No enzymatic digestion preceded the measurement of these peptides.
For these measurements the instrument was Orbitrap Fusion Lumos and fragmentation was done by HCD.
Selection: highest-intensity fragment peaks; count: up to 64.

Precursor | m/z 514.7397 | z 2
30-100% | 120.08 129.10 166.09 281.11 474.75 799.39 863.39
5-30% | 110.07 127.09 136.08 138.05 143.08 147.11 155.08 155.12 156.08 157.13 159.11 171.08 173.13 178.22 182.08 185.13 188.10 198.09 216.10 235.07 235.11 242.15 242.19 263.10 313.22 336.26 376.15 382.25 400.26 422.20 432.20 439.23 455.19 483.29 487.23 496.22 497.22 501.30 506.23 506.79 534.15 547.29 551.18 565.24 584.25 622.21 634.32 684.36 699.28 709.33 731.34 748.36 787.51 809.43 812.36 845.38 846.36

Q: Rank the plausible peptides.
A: KLASM(+15.99)SNDF - 99%

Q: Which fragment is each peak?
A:
imm(F) 120.08
b8 863.39
y1 166.09
b8-CH4SO 799.39
y2 281.11
b7 748.36
b3 313.22
b5 547.29
b8-NH3 846.36
y2-H2O 263.10
b6 634.32
int. SM(+15.99) 235.07
b2 242.19
int. LA-CO 157.13
int. LA 185.13
b5-CH4SO 483.29
b4 400.26
b8^2 432.20
b7-CH4SO 684.36
b8-H2O 845.38
b4-H2O 382.25
b7-NH3 731.34
p-NH3^2 506.23

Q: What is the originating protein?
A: Syntaxin-5 (STX5, Q13190), residues 182 to 190.